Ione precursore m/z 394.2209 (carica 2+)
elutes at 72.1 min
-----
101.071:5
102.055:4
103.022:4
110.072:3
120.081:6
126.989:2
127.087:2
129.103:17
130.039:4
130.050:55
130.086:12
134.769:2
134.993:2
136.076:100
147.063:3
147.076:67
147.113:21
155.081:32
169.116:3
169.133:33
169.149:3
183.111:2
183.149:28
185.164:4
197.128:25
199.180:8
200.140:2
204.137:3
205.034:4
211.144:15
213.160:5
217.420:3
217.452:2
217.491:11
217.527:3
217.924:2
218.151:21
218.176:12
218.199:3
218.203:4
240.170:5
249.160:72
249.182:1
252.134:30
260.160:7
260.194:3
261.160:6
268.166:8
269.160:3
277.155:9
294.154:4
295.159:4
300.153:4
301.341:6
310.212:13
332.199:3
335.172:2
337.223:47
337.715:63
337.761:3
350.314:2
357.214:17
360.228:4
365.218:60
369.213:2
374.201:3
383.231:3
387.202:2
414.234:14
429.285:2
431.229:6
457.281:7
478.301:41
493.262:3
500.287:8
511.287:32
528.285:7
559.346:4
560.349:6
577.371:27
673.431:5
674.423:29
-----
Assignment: YLPGPLQ
ID confidence: 95%
Modifications: none
Chemical formula: C38H58N8O10
Error: -0.4 ppm
Precursor neutral mass: 786.427 Da
Specificity: one end was not made by the enzyme
Stretches of unproven order: Y1-L2
Fragment ions:
  147.076 y1
  260.160 y2
  357.214 y3
  414.234 y4
  511.287 y5
  277.155 b2
  431.229 b4
  528.285 b5
  130.050 y1-NH3
  249.160 a2
  500.287 a5
  252.134 internal PGP
  268.166 internal LPG
  365.218 internal LPGP
  101.071 immonium Q
  136.076 immonium Y

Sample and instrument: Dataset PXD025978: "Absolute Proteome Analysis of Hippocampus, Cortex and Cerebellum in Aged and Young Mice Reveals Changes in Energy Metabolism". Sample from Mus musculus. Sample details: strain: C57BL/10J; extract: SDS lysate, MED FASP LysC and trypsin digest. Protease: trypsin. Peptides were fragmented with HCD and the spectra were recorded on Q Exactive HF.